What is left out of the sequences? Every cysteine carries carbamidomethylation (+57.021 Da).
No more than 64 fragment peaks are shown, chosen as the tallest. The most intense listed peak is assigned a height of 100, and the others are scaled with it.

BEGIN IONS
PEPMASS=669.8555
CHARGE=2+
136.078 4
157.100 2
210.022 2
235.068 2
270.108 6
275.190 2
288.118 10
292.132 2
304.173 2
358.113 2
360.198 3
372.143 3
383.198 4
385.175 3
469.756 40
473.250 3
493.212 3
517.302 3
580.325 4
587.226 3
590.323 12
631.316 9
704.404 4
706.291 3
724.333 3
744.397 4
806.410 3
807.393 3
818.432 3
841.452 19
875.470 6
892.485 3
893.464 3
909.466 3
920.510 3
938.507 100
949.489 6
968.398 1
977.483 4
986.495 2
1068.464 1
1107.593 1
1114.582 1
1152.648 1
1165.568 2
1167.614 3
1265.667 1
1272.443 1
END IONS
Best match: GETLPPLGTNPSR (prob. 0.99)
Formula: C57H95N17O20
Calculated monoisotopic mass: 1337.6939 Da
Precursor mass error: +1.9 ppm
Share of listed intensity explained: 66%
Backbone bonds with an ion: 7 of 12
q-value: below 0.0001
Measured neutral mass: 1337.696 Da
Stretches of unproven order: G1-E2, G8-T9, N10-R13
Explained peaks:
473.25  y4
631.32  y6
744.40  y7
841.45  y8
938.51  y9
469.76  y9²⁺
1152.65  y11
288.12  b3
920.51  y9-H2O
517.30  y10-H2O²⁺
270.11  b3-H2O
383.20  b4-H2O

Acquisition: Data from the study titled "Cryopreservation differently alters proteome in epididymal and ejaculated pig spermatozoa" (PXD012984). The sample originates from Sus scrofa domesticus. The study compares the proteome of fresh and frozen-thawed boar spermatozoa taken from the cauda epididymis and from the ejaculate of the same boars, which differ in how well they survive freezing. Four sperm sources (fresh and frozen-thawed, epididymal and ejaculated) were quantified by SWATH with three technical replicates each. Experimental condition: material: spermatozoa. Protein cleavage by trypsin. For these measurements the instrument was TripleTOF 5600.